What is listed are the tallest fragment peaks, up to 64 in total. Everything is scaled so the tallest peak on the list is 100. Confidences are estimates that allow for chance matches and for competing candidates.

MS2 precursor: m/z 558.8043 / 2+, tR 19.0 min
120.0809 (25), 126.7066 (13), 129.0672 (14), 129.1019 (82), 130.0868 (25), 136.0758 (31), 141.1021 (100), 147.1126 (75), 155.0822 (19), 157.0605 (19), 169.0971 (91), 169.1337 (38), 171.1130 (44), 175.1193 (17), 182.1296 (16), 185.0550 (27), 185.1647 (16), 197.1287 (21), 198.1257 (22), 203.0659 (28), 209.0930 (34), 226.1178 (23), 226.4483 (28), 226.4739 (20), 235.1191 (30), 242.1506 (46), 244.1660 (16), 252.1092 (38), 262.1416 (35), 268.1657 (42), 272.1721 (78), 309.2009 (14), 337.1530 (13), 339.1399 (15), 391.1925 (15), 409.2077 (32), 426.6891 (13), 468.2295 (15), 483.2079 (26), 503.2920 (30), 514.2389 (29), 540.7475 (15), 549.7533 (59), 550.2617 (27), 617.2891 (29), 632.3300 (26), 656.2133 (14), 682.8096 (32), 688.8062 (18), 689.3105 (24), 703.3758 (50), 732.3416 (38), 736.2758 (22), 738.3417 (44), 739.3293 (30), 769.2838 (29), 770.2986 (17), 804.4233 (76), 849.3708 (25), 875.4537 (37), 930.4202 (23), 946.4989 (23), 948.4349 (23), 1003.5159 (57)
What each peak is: 175.12 y1, 503.29 y4, 632.33 y5, 703.38 y6, 804.42 y7, 875.45 y8, 946.50 y9, 1003.52 y10, 171.11 b2, 242.15 b3
ID: LGAATAELSQR (99%)
Chemical formula: C46H81N15O17; Mass error: +0.5 ppm; Matched intensity: 20%; Bonds covered: 8 of 10; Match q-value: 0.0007; Residues the ladder does not order: L8-Q10

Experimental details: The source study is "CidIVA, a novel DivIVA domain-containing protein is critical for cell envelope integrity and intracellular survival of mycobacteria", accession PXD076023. Digestion enzyme: trypsin. The instrument was orbitrap, and the fragmentation method was HCD.